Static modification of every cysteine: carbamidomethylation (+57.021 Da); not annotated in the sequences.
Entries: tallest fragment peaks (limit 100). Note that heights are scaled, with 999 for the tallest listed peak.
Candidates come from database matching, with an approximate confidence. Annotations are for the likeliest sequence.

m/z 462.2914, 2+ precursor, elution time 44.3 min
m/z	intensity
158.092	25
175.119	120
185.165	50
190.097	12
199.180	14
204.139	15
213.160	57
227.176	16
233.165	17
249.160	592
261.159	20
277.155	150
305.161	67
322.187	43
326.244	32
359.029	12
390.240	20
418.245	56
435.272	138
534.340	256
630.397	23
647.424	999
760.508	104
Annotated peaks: 175.119 is y1 +R, 322.187 is y2 +F, 435.272 is y3 +L, 534.340 is y4 +V, 647.424 is y5 +L, 760.508 is y6 +I, 277.155 is b2 +YI, 390.240 is b3 +L, 158.092 is y1-NH3, 305.161 is y2-NH3, 418.245 is y3-NH3, 630.397 is y5-NH3, 249.160 is a2, 185.165 is int(LV-CO), 199.180 is int(IL-CO), 213.160 is int(LV), 227.176 is int(IL), 233.165 is int(LF-CO), 261.159 is int(LF), 326.244 is int(ILV)
Rank 1: YILVLFR [confident, 99%]
Mods: none | Precursor mass error: +4.6 ppm | Bond coverage: 6 of 6 | Protein: Protein MOTHER of FT and TFL1 (MFT, Q9XFK7) | Species: Arabidopsis thaliana | Neutral mass: 922.568 Da | Order taken from the database: none

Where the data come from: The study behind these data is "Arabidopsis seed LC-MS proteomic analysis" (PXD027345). The sample was sourced from Arabidopsis thaliana. Conditions of this sample: strain: Columbia-0; material: germinating seeds; genotype: wild type; extract: total protein, chloroform/methanol precipitation, tryptic digest. Protease used: trypsin. These are HCD spectra acquired on Q Exactive HF.